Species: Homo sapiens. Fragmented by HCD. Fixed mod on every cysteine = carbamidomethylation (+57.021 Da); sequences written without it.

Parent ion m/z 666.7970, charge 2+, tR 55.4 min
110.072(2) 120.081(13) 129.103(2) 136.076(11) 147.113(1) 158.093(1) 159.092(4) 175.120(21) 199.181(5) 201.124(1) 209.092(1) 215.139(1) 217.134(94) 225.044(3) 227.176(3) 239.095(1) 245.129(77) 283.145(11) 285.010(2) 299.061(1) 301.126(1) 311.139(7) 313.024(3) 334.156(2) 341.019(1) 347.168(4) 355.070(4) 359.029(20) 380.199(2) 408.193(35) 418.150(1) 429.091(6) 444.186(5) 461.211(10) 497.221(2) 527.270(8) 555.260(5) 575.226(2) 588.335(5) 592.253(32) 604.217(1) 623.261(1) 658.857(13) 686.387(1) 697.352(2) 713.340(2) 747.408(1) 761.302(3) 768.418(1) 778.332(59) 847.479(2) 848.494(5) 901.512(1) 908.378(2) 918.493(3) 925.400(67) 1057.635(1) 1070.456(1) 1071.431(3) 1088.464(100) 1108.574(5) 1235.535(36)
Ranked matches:
- PFYFWMNGDR, 99%
Formula: C64H81N15O15S | Calculated mass: 1331.5757 Da | Taxon: Homo sapiens | Neutral mass: 1331.579 Da
Peak identities: 120.081 -> immonium F, 136.076 -> immonium Y, 158.093 -> y1-NH3, 159.092 -> immonium W, 175.120 -> y1, 217.134 -> a2, 245.129 -> b2, 283.145 -> int(FY-CO), 311.139 -> int(FY), 334.156 -> int(FW), 347.168 -> y3, 380.199 -> a3, 408.193 -> b3, 444.186 -> y4-NH3, 461.211 -> y4, 497.221 -> int(YFW), 527.270 -> a4, 555.260 -> b4, 575.226 -> y5-NH3, 592.253 -> y5, 761.302 -> y6-NH3, 778.332 -> y6, 908.378 -> y7-NH3, 925.400 -> y7, 1070.456 -> y8-H2O, 1071.431 -> y8-NH3, 1088.464 -> y8, 1235.535 -> y9